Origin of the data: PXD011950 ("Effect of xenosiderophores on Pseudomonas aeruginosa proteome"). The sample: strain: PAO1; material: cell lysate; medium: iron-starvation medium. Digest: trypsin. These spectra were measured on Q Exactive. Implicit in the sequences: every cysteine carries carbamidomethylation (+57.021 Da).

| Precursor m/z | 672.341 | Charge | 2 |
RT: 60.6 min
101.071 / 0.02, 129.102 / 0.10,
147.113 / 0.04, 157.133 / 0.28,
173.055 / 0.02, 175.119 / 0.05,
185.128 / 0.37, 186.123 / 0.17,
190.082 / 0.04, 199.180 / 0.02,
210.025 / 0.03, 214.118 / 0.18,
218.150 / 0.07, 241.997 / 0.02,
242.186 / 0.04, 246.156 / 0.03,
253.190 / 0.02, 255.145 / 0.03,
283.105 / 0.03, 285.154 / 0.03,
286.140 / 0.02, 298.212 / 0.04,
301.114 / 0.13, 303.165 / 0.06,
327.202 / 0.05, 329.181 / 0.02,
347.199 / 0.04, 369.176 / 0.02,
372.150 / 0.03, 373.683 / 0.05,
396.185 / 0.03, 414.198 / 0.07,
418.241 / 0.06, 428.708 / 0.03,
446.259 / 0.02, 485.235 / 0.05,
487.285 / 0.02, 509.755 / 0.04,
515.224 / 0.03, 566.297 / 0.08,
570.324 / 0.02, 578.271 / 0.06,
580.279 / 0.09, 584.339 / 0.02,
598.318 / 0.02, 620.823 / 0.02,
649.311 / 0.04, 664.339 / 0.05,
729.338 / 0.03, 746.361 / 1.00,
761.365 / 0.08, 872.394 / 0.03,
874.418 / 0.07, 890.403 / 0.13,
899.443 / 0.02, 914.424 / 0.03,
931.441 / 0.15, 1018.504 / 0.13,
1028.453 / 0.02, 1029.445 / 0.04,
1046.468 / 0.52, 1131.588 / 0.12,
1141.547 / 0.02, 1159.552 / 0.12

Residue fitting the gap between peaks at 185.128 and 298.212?
They sit 113.084 apart, and that matches leucine or isoleucine (L/I) (residue mass 113.084).

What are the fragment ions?
175.119	y1 +R
246.156	y2 +A
418.241	y4 +AT
578.271	y5 +C
649.311	y6 +A
746.361	y7 +P
373.683	y7²⁺
874.418	y8 +Q
931.441	y9 +G
1046.468	y10 +N[+0.9840]
1159.552	y11 +L
580.279	y11²⁺
185.128	b2 +AL
298.212	b3 +L
598.318	b6 +N[+0.9840]GQ
729.338	y7-NH3
428.708	y8-H2O²⁺
1028.453	y10-H2O
1029.445	y10-NH3
515.224	y10-NH3²⁺
1141.547	y11-H2O
157.133	a2
570.324	a6
173.055	internal N[+0.9840]G
286.140	internal LN[+0.9840]G
301.114	internal N[+0.9840]GQ
414.198	internal LN[+0.9840]GQ
101.071	imm Q

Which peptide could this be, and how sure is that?
ALLN[+0.9840]GQPACATAR (firm, 99%)